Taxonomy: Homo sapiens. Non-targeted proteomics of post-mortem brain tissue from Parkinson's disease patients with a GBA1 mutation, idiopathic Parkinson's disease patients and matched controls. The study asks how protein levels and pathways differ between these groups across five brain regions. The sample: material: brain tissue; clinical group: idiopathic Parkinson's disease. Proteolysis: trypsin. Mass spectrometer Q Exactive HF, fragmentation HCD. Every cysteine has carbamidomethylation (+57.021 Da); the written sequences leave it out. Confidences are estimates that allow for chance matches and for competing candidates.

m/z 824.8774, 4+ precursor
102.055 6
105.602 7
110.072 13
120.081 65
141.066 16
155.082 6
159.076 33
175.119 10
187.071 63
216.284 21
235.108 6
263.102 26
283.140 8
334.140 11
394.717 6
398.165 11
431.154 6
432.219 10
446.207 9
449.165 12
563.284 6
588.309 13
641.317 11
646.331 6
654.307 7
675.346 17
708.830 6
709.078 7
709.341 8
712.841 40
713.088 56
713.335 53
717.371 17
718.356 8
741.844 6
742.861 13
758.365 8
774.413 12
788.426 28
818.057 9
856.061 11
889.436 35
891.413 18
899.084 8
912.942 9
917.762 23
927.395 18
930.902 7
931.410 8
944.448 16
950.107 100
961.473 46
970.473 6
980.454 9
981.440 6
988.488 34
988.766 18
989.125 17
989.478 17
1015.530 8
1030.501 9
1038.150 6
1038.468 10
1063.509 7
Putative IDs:
1) GEFDPGQDTYQHPPKDSSGQHVDVSPTSQR | confident
Mods: none; Formula: C139H206N42O52; Calculated mass: 3295.4766 Da; Share of listed intensity explained: 54%; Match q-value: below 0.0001; Protein: Aconitate hydratase, mitochondrial (ACO2, Q99798); Position in protein: 535-564; Neutral mass: 3295.480 Da
Fragment ions:
102.055: immonium E
110.072: immonium H
120.081: immonium F
155.082: int. PG
159.076: a(2)
175.119: y(1)
187.071: b(2)
235.108: int. FD-CO
263.102: int. FD
283.140: int. PGQ
334.140: b(3)
398.165: int. DPGQ
431.154: b(4)-H2O
449.165: b(4)
563.284: y(10)++
588.309: y(5)
641.317: y(18)+++
675.346: y(6)
742.861: y(14)++
774.413: y(7)
856.061: y(23)+++
889.436: y(8)
912.942: y(17)++
917.762: y(25)+++
950.107: y(26)+++
961.473: y(18)++
988.488: y(9)